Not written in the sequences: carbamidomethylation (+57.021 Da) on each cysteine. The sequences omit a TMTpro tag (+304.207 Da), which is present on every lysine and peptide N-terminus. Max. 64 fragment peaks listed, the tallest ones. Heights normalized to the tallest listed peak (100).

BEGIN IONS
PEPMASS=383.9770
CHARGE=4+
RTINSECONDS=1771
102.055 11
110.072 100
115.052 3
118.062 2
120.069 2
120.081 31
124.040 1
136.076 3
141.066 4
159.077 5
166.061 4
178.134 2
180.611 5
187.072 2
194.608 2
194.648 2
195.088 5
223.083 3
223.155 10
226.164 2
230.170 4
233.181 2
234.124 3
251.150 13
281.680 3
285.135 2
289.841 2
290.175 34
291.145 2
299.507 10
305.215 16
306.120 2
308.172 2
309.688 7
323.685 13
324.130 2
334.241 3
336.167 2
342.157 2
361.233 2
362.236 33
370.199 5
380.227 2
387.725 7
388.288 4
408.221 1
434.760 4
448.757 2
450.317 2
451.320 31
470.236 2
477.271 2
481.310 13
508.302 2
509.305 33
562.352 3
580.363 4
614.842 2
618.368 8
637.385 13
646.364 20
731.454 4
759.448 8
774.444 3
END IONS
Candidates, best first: {"GFHLHGEK": "confident"}
Mods: only the fixed ones; Error: +2.1 ppm; Matched intensity: 79%; Bond coverage: 7 of 7; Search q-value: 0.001; Observed mass: 1531.879 Da; Stretches of unproven order: none
Peaks accounted for: immonium E (102.055), immonium H (110.072), immonium F (120.081), int. GE-CO (159.077), int. GE (187.072), int. HG (195.088), int. HL-CO (223.155), y1++ (226.164), int. HL (251.150), y2-H2O++ (281.680), int. FH (285.135), b5+++ (299.507), tag ion (305.215), int. HGE-H2O (306.120), int. LHG (308.172), b3++ (323.685), int. HGE (324.130), a1 (334.241), b1 (362.236), b4++ (380.227), y4++ (387.725), b5++ (448.757), y1 (451.320), b6++ (477.271), a2 (481.310), b2 (509.305), y2-H2O (562.352), y2 (580.363), a3 (618.368), y3 (637.385), b3 (646.364), a4 (731.454), b4 (759.448), y4 (774.444)

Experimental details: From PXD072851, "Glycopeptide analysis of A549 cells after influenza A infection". Sample details: organism: Homo sapiens; influenza A virus; strain: A549; material: cells; fraction: F14. The peptides come from proteins digested with trypsin. Fragment ions were generated by HCD.